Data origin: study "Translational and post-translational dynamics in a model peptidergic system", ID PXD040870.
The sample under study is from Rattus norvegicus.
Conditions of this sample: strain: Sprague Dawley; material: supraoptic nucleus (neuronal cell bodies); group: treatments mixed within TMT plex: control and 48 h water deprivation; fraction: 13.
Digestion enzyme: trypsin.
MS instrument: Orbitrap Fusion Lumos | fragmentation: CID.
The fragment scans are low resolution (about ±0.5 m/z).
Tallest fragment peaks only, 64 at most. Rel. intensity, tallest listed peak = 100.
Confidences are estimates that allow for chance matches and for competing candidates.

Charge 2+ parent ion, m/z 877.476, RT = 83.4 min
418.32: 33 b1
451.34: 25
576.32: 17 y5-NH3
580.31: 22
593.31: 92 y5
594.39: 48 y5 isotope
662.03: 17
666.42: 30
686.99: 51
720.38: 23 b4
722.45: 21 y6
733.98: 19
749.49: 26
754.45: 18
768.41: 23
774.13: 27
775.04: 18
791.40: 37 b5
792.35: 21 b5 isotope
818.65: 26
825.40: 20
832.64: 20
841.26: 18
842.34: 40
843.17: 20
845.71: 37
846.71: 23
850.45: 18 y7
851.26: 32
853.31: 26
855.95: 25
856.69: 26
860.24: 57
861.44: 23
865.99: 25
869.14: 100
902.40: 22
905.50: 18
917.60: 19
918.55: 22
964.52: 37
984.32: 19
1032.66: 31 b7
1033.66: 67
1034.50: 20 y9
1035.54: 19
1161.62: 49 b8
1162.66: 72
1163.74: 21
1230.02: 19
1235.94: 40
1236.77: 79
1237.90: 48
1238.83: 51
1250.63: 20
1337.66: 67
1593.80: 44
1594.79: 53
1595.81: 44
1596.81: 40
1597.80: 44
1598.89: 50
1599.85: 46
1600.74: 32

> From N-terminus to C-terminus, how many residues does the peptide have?
Its length is 13 residues.

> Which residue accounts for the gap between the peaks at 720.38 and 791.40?
The difference is 71.02, which corresponds to alanine (A), residue mass 71.04.

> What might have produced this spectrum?
[TMTpro]-LTSNALQEPSSFR (0.99)

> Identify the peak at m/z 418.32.
The ion b1 gives the peak at m/z 418.32; it corresponds to the first residue (L), charge 1+.

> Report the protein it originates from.
3'-5' RNA helicase YTHDC2 (Ythdc2, A0A8I5ZKH1), residues 1073 to 1085.